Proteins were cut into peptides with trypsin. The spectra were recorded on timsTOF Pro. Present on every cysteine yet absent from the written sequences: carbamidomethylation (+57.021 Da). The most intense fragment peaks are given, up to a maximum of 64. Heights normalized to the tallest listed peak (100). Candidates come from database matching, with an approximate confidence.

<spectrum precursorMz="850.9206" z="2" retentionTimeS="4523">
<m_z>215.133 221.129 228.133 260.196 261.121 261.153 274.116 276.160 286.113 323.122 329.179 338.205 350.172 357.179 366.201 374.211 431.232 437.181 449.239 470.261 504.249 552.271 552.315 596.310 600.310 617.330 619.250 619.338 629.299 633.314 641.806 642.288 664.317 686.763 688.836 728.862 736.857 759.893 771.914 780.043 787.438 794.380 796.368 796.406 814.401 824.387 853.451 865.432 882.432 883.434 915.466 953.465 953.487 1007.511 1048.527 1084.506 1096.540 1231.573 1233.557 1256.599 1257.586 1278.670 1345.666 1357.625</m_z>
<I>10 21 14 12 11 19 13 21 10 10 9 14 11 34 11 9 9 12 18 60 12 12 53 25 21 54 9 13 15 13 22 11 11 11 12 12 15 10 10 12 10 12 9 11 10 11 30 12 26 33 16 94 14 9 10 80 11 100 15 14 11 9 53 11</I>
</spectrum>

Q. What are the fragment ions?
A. 552.315 = y4, 882.432 = y7, 953.465 = y8, 1084.506 = y9, 1231.573 = y10, 228.133 = b2, 357.179 = b3, 470.261 = b4, 617.330 = b5, 664.317 = y11-NH3++, 600.310 = b5-NH3, 329.179 = a3

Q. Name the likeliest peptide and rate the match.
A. NIEIFMASENYLTR
Probability: 0.99
Other contenders: none in contention

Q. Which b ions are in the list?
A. b2, b3, b4 and b5.

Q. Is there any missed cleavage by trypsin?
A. No missed sites.

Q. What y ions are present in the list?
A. y4, y7, y8, y9 and y10.